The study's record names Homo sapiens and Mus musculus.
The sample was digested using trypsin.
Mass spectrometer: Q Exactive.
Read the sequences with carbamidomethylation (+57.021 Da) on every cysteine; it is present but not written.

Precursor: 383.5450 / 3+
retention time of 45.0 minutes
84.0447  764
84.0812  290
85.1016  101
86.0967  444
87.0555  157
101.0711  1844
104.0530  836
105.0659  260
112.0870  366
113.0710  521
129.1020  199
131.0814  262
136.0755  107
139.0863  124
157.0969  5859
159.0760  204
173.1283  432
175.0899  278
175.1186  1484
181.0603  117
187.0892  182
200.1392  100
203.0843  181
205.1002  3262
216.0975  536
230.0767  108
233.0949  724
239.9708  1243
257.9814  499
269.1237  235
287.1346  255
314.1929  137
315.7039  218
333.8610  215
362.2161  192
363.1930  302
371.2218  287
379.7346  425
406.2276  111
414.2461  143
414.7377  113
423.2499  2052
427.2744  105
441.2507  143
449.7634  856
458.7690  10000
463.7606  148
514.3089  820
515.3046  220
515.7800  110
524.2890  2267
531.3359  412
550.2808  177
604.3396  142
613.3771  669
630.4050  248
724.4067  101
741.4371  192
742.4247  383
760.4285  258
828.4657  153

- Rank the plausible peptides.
  TMASQVSIRR
Reliability: 99%

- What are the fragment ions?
  - y1+, 175.12
- y4+, 531.34
- y5+, 630.41
- y5++, 315.70
- y6++, 379.73
- y7++, 423.25
- y8++, 458.77
- y9++, 524.29
- b2+, 233.09
- y2-NH3+, 314.19
- y3-NH3+, 427.27
- y4-NH3+, 514.31
- y5-NH3+, 613.38
- y6-NH3+, 741.44
- y6-NH3++, 371.22
- y7-NH3+, 828.47
- y7-H2O++, 414.25
- y7-NH3++, 414.74
- y8-H2O++, 449.76
- y9-NH3++, 515.78
- a2+, 205.10
- int. AS-CO, 131.08
- int. AS, 159.08
- int. MA-CO, 175.09
- int. MA, 203.08
- int. SQ, 216.10
- int. ASQ-H2O, 269.12
- int. ASQ, 287.13
- imm Q-NH3, 84.04
- imm L/I, 86.10
- imm Q, 101.07
- imm M, 104.05
- imm R-NH3, 112.09

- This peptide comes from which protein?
  Large ribosomal subunit protein mL45 (MRPL45, Q9BRJ2, Homo sapiens), residues 115 to 124.

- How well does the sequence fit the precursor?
  The computed m/z is 383.5450; the error is therefore 0.0 ppm.

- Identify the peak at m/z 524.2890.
  m/z 524.2890 is due to y9++, that is, the last 9 residues (MASQVSIRR), charge 2+.

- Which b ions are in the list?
  b2.